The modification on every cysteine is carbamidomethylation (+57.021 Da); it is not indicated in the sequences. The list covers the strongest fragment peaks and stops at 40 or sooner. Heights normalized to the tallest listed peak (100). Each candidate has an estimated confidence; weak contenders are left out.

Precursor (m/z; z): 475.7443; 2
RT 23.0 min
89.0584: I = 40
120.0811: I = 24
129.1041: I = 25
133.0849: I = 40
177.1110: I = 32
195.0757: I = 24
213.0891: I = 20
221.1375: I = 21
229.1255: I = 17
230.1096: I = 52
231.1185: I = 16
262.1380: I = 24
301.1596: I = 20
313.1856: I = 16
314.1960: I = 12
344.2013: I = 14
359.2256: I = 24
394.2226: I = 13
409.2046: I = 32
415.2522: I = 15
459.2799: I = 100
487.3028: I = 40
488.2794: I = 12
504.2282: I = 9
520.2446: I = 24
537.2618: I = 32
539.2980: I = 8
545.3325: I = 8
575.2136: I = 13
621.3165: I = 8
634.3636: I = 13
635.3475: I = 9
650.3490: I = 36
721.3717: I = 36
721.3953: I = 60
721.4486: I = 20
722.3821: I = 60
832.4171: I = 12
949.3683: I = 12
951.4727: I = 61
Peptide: TQAIQFDK
Confidence: 99%
Modified residues: none
Formula: C42H67N11O14
Calculated monoisotopic mass: 949.4869 Da
Precursor error: -13.5 ppm
Matched intensity: 31%
Cleavages seen: 5 of 7
Measured neutral mass: 949.474 Da
Residues the ladder does not order: T1-Q2, D7-K8
Interpreted peaks:
- 262.1380: y2
- 409.2046: y3
- 537.2618: y4
- 650.3490: y5
- 721.3953: y6
- 230.1096: b2
- 520.2446: y4-NH3
- 832.4171: y7-NH3
- 213.0891: b2-NH3
- 313.1856: int QAI
- 120.0811: imm(F)

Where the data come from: Derived from Schistosoma haematobium. The sample: run type: fraction series; strain: Egyptian strain; extract: OFFGEL fraction, trypsin digest; fraction: 9. Digested with trypsin. MS used: TripleTOF 5600.